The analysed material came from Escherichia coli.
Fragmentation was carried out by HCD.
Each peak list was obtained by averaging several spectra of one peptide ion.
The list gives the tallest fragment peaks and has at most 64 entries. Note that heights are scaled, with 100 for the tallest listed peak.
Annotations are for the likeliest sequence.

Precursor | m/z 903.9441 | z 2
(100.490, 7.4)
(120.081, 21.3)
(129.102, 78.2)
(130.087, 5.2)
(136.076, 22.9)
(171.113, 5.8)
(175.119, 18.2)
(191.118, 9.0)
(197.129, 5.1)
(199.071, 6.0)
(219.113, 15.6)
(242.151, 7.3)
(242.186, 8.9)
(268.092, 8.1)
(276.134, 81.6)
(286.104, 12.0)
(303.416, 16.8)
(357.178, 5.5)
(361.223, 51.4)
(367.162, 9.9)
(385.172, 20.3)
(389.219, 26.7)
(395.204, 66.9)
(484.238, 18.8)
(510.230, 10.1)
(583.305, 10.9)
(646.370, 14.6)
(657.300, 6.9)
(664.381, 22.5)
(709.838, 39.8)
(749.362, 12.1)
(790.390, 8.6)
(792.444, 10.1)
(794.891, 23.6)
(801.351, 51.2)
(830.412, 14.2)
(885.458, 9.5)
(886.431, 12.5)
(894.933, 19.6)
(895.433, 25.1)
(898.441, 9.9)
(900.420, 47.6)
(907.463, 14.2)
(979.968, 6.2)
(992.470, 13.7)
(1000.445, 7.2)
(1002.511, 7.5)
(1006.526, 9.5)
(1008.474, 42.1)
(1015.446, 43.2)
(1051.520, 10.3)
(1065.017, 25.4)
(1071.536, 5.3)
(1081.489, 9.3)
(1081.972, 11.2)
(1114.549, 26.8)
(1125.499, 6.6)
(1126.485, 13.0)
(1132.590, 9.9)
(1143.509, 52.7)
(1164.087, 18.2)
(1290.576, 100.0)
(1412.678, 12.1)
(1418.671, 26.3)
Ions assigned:
1290.58  y11
276.13  b3
395.20  y3
1143.51  y10
361.22  a4
801.35  y7
900.42  y8
1015.45  y9
709.84  y12²⁺
389.22  b4
1418.67  y12
895.43  parent-NH3²⁺
794.89  y14²⁺
136.08  Imm-Y
664.38  b6
120.08  Imm-F
894.93  parent-H2O²⁺
175.12  y1
219.11  b2
646.37  b6-H2O
907.46  b8
830.41  y15²⁺
1126.49  y10-NH3
1412.68  b13
510.23  y4
792.44  b7
1006.53  b9
191.12  a2
242.19  int LK
242.15  int AGL
657.30  y5
1125.50  y10-H2O
171.11  int GL
Ranking:
#1 FAGLKFQDVGSFDYGR | high
PTMs: none
Monoisotopic mass: 1805.8737 Da
Matched intensity: 67%
Backbone bonds with an ion: 13 of 15
Protein: Outer membrane porin C (ompC, P06996)
Location: 98-113
Organism: Escherichia coli
Order not shown by the fragments: G10-S11, Y14-G15